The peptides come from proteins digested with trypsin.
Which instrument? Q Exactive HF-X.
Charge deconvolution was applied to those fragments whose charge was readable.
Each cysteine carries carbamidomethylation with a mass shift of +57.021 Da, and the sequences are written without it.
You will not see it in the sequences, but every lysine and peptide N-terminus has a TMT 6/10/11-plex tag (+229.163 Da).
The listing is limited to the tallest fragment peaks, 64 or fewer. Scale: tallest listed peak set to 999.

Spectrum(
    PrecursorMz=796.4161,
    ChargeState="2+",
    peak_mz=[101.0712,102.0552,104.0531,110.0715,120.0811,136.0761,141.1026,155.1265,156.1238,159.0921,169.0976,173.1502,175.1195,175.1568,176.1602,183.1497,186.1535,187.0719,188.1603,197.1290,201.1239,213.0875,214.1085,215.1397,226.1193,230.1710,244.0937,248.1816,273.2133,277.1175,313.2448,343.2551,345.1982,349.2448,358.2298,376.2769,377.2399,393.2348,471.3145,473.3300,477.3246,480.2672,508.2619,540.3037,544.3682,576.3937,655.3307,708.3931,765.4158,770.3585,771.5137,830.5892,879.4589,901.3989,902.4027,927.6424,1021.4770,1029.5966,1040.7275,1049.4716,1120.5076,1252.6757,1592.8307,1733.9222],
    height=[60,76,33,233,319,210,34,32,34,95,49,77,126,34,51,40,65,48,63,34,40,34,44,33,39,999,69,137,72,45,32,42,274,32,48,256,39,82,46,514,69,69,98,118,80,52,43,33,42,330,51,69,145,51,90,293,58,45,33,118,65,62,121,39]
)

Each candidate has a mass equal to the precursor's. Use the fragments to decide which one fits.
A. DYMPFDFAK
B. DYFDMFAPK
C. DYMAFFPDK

Option B.

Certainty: very high, 99%
Explained peaks: {"104.0531": "imm(M)", "120.0811": "imm(F)", "136.0761": "imm(Y)", "230.1710": "intact tag", "345.1982": "b1+", "376.2769": "y1+", "473.3300": "y2+", "480.2672": "a2+", "508.2619": "b2+", "544.3682": "y3+", "655.3307": "b3+", "770.3585": "b4+", "901.3989": "b5+"}